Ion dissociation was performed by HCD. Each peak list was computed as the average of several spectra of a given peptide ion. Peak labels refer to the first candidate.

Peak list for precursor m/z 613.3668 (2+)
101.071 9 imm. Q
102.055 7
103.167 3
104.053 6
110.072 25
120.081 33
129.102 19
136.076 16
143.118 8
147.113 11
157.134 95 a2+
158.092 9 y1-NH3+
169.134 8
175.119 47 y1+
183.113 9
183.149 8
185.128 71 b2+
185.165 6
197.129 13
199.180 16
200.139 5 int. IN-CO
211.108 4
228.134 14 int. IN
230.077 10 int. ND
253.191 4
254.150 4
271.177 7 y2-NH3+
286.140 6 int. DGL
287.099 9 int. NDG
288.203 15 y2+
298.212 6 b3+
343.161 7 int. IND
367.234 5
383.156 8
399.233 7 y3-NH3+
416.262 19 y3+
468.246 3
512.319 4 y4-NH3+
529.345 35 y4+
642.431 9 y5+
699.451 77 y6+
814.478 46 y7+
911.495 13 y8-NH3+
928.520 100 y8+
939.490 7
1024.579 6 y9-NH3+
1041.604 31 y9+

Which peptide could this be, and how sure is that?
ALINDGLLQLR - 0.99

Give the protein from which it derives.
Lipid kinase YegS (yegS, P76407), residues 214 to 224.

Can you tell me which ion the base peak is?
m/z 928.520 = y8+; the last 8 residues (NDGLLQLR), charge 1+.